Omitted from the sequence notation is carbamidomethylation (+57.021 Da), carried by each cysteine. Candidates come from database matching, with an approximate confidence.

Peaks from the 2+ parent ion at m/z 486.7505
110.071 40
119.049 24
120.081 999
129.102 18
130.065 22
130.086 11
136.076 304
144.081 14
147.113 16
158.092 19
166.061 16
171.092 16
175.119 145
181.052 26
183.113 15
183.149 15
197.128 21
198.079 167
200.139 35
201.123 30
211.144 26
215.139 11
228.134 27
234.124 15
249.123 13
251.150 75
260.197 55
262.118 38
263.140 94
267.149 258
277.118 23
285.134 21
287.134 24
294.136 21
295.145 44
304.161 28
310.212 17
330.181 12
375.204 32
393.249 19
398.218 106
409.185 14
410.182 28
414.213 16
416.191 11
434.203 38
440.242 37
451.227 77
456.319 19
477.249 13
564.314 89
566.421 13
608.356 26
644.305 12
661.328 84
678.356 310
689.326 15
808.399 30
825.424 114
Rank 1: FFNLFER
Confidence: 99%
Molecular formula: C48H65N11O11 | Calculated monoisotopic mass: 971.4865 Da | Explained intensity: 64% | Bonds covered: 6 of 6
Assignments: 175.119 (y1 +R), 304.161 (y2 +E), 451.227 (y3 +F), 564.314 (y4 +L), 678.356 (y5 +N), 825.424 (y6 +F), 295.145 (b2 +FF), 409.185 (b3 +N), 158.092 (y1-NH3), 287.134 (y2-NH3), 434.203 (y3-NH3), 661.328 (y5-NH3), 808.399 (y6-NH3), 267.149 (a2), 200.139 (internal NL-CO), 228.134 (internal NL), 234.124 (internal FN-CO), 249.123 (internal FE-CO), 262.118 (internal FN), 277.118 (internal FE), 375.204 (internal FNL), 120.081 (immonium F)

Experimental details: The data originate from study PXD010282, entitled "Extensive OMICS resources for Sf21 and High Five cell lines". Species in the dataset: Spodoptera frugiperda and Trichoplusia ni. Conditions of this sample: strain: Sf21; material: cells; extract: tryptic peptides, high pH reversed-phase prefractionated; method: MaxQuant Andromeda peak list, HCD FTMS. For digestion, trypsin was used. Peaks come from MaxQuant's processed lists, in which most multiply charged fragments are given as 1+.